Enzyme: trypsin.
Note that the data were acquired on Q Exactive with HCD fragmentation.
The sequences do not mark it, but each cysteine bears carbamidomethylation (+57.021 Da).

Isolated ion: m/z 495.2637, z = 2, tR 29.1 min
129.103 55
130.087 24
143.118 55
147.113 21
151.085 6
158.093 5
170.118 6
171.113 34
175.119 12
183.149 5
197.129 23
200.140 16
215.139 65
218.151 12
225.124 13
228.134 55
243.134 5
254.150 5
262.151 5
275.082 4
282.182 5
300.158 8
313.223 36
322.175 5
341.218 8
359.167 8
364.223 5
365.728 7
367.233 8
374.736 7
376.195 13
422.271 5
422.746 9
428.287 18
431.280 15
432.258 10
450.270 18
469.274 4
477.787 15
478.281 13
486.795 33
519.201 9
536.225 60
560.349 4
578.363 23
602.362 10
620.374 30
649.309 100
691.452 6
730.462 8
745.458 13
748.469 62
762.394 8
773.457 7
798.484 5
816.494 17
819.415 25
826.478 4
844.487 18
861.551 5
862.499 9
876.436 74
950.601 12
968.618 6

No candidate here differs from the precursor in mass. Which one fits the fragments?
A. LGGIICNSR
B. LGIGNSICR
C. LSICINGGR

A fits best. Looking at matched b and y ions, we get 11 for A, 6 for B and 2 for C.

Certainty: fairly high
Runners-up: LGGLICNSR, very low
Fragment annotation (top candidate): a2 (143.12) | y1-NH3 (158.09) | b2 (171.11) | y1 (175.12) | a3 (200.14) | b3 (228.13) | y2 (262.15) | internal CN (275.08) | a4 (313.22) | b4 (341.22) | y3-NH3 (359.17) | y3 (376.20) | y4-NH3 (519.20) | y4 (536.23) | y5 (649.31) | y6 (762.39) | y7 (819.42) | y8 (876.44)